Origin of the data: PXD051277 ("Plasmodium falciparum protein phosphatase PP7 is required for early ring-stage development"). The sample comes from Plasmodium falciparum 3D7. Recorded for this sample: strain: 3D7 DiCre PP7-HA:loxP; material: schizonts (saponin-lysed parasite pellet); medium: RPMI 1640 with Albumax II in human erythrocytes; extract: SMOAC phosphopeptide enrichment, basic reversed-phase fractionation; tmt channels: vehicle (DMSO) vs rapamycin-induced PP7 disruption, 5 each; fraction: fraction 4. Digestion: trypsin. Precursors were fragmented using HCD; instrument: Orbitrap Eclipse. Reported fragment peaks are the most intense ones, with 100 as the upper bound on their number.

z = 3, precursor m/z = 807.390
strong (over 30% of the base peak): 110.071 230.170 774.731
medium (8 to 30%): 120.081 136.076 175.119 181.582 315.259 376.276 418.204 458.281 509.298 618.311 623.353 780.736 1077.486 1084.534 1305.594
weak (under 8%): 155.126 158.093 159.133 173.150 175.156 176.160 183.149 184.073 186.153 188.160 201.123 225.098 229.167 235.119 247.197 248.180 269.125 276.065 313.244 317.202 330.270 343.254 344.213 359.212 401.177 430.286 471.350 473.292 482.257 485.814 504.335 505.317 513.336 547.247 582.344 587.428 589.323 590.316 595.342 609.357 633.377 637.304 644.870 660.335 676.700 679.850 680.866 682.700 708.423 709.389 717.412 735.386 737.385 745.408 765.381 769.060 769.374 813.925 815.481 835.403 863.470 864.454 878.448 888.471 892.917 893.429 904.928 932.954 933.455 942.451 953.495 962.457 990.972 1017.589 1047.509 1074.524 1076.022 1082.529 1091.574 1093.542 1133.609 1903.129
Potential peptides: {"(+229.16)-IDC(+57.02)FQS(+79.97)DIDK(+229.16)LENER": "99%"}
Modified residues: a TMT 6/10/11-plex tag on the N-terminus, carbamidomethylation on C3, phosphorylation on S6 and a TMT 6/10/11-plex tag on K10
Share of listed intensity explained: 48%
Bond coverage: 11 of 14
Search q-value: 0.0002
Source protein: Nuclear segregation protein (PF3D7_0617200, C6KT13)
Measured neutral mass: 2419.148 Da
Order taken from the database: Q5-S6, I8-D9, N13-E14
Peak annotations: 175.119 = y1; 418.204 = y3; 547.247 = y4; 660.335 = y5; 1017.589 = y6; 509.298 = y6 2+; 623.353 = y8 2+; 680.866 = y9 2+; 343.254 = b1; 458.281 = b2; 618.311 = b3; 765.381 = b4; 158.093 = y1-NH3; 401.177 = y3-NH3; 892.917 = y12-H2O 2+; 932.954 = y13-H3PO4 2+; 962.457 = b6-H3PO4; 1077.486 = b7-H3PO4; 1305.594 = b9-H3PO4; 888.471 = b11-H3PO4 2+; 315.259 = a1; 430.286 = a2; 590.316 = a3; 737.385 = a4; 774.731 = precursor-H3PO4 3+; 120.081 = Imm-F; 230.170 = cleaved tag; 933.455 = y13-H3PO4 2+ isotope